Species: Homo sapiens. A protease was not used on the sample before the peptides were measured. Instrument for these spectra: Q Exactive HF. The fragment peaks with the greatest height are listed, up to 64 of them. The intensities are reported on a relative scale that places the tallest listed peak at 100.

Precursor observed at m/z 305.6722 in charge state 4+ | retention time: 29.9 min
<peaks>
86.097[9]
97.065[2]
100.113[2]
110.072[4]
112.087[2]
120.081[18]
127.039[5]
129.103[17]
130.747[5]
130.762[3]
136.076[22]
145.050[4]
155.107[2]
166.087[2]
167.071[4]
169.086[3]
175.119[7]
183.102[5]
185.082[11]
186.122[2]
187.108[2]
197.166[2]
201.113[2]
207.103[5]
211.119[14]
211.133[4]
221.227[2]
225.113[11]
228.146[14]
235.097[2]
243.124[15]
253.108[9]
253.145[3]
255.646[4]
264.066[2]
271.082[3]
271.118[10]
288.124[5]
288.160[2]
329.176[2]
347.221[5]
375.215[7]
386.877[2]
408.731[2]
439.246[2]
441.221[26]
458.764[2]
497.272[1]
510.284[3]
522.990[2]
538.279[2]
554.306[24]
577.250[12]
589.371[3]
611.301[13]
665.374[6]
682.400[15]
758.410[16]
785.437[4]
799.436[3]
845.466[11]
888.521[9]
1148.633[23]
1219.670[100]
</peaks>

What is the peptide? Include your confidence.
ARFYKLHER (very high, 99%)

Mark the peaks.
mz,ion
175.119,y1
441.221,y3
554.306,y4
682.400,y5
845.466,y6
1148.633,y8
228.146,b2
375.215,b3
538.279,b4
458.764,b7 2+
665.374,y5-NH3
211.119,b2-NH3
347.221,a3
510.284,a4
1219.670,p
86.097,imm(L/I)
110.072,imm(H)
112.087,imm(R-NH3)
120.081,imm(F)
136.076,imm(Y)